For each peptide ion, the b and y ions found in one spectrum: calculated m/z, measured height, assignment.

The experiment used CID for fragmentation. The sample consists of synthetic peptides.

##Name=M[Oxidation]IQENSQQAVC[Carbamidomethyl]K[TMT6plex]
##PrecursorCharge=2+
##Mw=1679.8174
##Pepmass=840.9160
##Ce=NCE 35
# mass,int,Ion
261.127,2,b2+
376.276,24,y1+
389.185,10,b3+
481.768,1,y6++
518.228,13,b4+
536.306,100,y2+
632.271,9,b5+
635.375,45,y3+
646.827,5,y9++
706.412,48,y4+
710.856,31,y10++
719.303,10,b6+
767.398,11,y11++
834.471,7,y5+
962.529,11,y6+
975.420,13,b8+
1046.457,15,b9+
1049.561,28,y7+
1145.526,24,b10+
1163.604,17,y8+
1292.647,15,y9+
1305.556,8,b11+
1420.705,3,y10+
END

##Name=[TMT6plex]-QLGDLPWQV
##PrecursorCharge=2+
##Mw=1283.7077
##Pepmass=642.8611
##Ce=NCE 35
# mass,int,Ion
246.145,3,y2+
358.229,6,b1+
432.224,1,y3+
471.313,4,b2+
528.334,8,b3+
529.277,55,y4+
756.445,100,b5+
757.388,41,y6+
814.409,1,y7+
853.498,2,b6+
927.493,2,y8+
1039.577,11,b7+
END

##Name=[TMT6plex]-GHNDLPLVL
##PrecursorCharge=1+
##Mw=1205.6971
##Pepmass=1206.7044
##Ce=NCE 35
# mass,int,Ion
424.251,3,b2+
538.294,6,b3+
653.320,100,b4+
766.405,75,b5+
863.457,5,b6+
920.520,4,y8+
976.541,31,b7+
1075.610,99,b8+
END

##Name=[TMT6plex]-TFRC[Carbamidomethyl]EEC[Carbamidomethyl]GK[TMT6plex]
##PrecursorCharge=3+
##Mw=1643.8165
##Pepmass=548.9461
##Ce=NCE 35
# mass,int,Ion
188.642,1,y1++
297.168,7,y3++
317.697,12,b3++
331.218,7,b1+
361.689,2,y4++
376.276,26,y1+
397.713,9,b4++
426.210,1,y5++
433.297,64,y2+
462.234,32,b5++
478.286,15,b2+
506.225,19,y6++
526.755,100,b6++
584.276,6,y7++
593.328,66,y3+
606.771,13,b7++
634.387,5,b3+
635.281,11,b8++
657.810,20,y8++
722.370,37,y4+
794.418,2,b4+
851.413,8,y5+
923.461,5,b5+
1011.444,5,y6+
1052.503,2,b6+
END

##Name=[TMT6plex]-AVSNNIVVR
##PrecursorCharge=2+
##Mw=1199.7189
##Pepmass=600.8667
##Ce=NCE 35
# mass,int,Ion
175.119,35,y1+
274.187,9,y2+
300.695,7,y5++
301.207,70,b1+
373.256,17,y3+
400.276,63,b2+
401.233,8,y7++
450.767,3,y8++
486.340,25,y4+
487.308,81,b3+
714.426,26,y6+
715.394,100,b5+
801.458,66,y7+
828.478,76,b6+
900.526,69,y8+
927.546,91,b7+
1026.615,91,b8+
END

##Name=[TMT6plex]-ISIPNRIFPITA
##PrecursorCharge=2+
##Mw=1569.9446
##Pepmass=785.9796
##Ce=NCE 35
# mass,int,Ion
343.254,32,b1+
401.239,12,y4+
430.286,49,b2+
455.787,26,b6++
512.329,9,b7++
514.798,2,y9++
543.370,51,b3+
548.308,6,y5+
585.863,41,b8++
634.390,51,b9++
640.423,1,b4+
690.932,92,b10++
741.456,61,b11++
754.466,12,b5+
817.493,6,y7+
910.567,6,b6+
931.536,3,y8+
1023.651,8,b7+
1028.589,100,y9+
1141.673,14,y10+
1170.720,34,b8+
1228.705,60,y11+
1380.856,5,b10+
END

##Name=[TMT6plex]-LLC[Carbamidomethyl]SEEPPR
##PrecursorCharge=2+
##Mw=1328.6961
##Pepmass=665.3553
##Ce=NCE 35
# mass,int,Ion
272.172,2,y2+
343.254,12,b1+
369.224,62,y3+
456.338,8,b2+
498.267,17,y4+
616.369,9,b3+
627.310,4,y5+
703.401,5,b4+
714.342,5,y6+
832.444,38,b5+
874.372,12,y7+
961.486,100,b6+
987.456,18,y8+
1058.539,3,b7+
1155.592,4,b8+
END

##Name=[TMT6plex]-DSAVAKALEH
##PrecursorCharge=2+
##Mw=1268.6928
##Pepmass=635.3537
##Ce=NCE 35
# mass,int,Ion
285.119,12,y2+
398.203,8,y3+
419.743,6,y8++
436.756,7,b7++
493.298,1,b8++
503.266,1,b3+
557.819,3,b9++
597.336,2,y5+
602.335,2,b4+
673.372,5,b5+
872.504,29,b7+
985.588,37,b8+
1114.631,100,b9+
END

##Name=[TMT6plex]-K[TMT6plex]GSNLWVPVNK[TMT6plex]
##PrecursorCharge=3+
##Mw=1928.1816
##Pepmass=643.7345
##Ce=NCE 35
# mass,int,Ion
343.724,8,y4++
376.276,2,y1+
393.258,2,y5++
423.266,3,b4++
479.808,13,b5++
490.319,8,y2+
572.848,51,b6++
589.387,3,y3+
622.382,100,b7++
686.440,56,y4+
720.442,2,b9++
785.508,6,y5+
958.609,1,b5+
971.588,2,y6+
1144.688,2,b6+
1243.756,5,b7+
END

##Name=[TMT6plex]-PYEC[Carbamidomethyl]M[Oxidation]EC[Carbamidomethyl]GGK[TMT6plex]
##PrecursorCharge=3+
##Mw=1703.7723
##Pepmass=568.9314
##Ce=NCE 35
# mass,int,Ion
325.678,5,y4++
327.223,1,b1+
376.276,13,y1+
433.297,20,y2+
490.319,100,y3+
543.733,8,y7++
608.254,22,y8++
619.329,19,b3+
650.349,48,y4+
689.786,1,y9++
779.392,31,y5+
926.427,5,y6+
END

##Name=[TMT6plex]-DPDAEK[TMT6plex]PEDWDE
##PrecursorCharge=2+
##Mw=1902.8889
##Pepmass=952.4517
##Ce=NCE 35
# mass,int,Ion
345.197,16,b1+
442.250,9,b2+
557.277,42,b3+
557.811,11,b6++
564.194,2,y4+
574.277,2,y7++
606.337,3,b7++
628.314,4,b4+
670.859,18,b8++
674.317,1,y9++
693.236,3,y5+
728.372,85,b9++
731.830,4,y10++
757.357,17,b5+
780.357,59,y11++
790.289,11,y6+
821.412,11,b10++
878.925,100,b11++
1114.615,14,b6+
1147.547,12,y7+
1211.667,1,b7+
1276.589,4,y8+
1340.710,2,b8+
1347.627,29,y9+
1462.654,6,y10+
1559.706,15,y11+
END

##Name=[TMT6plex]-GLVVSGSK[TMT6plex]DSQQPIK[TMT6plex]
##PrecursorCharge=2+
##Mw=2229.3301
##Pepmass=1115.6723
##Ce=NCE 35
# mass,int,Ion
376.276,26,y1+
400.276,12,b2+
489.360,2,y2+
499.344,22,b3+
586.413,60,y3+
598.413,16,b4+
651.395,10,b9++
685.445,9,b5+
694.911,1,b10++
701.427,3,y8++
714.471,9,y4+
742.466,5,b6+
744.943,4,y9++
758.940,3,b11++
773.454,6,y10++
816.970,11,y11++
822.970,27,b12++
829.498,3,b7+
842.530,4,y5+
866.504,8,y12++
871.496,9,b13++
916.038,8,y13++
928.038,19,b14++
929.562,85,y6+
972.580,3,y14++
1044.589,11,y7+
1186.756,9,b8+
1301.783,100,b9+
1388.815,4,b10+
1401.847,6,y8+
1488.879,7,y9+
1516.874,22,b11+
1545.900,17,y10+
1632.932,27,y11+
1644.932,52,b12+
1732.000,13,y12+
1741.985,2,b13+
1831.069,3,y13+
1855.069,18,b14+
END

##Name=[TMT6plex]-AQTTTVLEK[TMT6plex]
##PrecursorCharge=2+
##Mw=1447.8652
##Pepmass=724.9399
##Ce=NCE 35
# mass,int,Ion
301.207,29,b1+
359.239,6,y4++
376.276,90,y1+
429.266,32,b2+
460.287,22,y6++
505.318,51,y2+
530.314,23,b3+
574.840,2,y8++
618.402,79,y3+
631.361,21,b4+
717.471,47,y4+
732.409,24,b5+
818.518,37,y5+
831.477,55,b6+
919.566,44,y6+
944.561,51,b7+
1020.614,52,y7+
1073.604,100,b8+
1148.672,50,y8+
END

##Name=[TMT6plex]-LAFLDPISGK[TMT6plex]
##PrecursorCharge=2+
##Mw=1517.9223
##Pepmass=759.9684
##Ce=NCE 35
# mass,int,Ion
343.254,8,b1+
376.276,2,y1+
414.291,10,b2+
433.297,4,y2+
520.329,9,y3+
561.360,14,b3+
633.413,1,y4+
674.444,1,b4+
730.466,100,y5+
789.471,92,b5+
845.493,13,y6+
958.577,8,y7+
999.608,4,b7+
1086.640,1,b8+
1105.646,8,y8+
1176.683,10,y9+
END